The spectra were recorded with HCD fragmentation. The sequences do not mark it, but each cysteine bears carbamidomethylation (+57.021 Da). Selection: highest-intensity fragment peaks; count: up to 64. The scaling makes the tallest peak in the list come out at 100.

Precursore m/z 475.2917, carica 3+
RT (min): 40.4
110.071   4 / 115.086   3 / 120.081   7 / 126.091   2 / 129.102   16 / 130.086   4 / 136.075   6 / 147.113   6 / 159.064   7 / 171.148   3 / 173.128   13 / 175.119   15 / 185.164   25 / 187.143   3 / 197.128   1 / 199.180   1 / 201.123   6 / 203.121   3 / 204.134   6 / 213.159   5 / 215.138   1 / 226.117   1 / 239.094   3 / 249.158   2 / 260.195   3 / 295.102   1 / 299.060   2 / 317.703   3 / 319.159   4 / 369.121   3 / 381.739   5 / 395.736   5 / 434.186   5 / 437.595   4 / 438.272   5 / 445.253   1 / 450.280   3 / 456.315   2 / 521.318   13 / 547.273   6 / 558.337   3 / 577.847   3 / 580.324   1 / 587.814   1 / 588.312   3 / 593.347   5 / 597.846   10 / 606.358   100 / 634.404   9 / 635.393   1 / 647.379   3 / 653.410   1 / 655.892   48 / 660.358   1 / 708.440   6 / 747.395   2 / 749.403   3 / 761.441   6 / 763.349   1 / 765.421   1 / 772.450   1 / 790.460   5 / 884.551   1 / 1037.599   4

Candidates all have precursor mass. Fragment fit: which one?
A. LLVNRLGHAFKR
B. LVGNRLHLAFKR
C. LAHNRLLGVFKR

Answer: B

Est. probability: 0.99
Marked peaks: imm H 110.071 | imm F 120.081 | y_1 175.119 | a_2 185.164 | b_2 213.159 | y_5^2+ 317.703 | b_7^2+ 395.736 | y_11^3+ 437.595 | y_3 450.280 | y_4 521.318 | y_9^2+ 577.847 | y_10-NH3^2+ 597.846 | y_10^2+ 606.358 | y_5 634.404 | b_6-H2O 635.393 | y_11-NH3^2+ 647.379 | b_6 653.410 | y_11^2+ 655.892 | b_7-H2O 772.450 | b_7 790.460 | y_7 884.551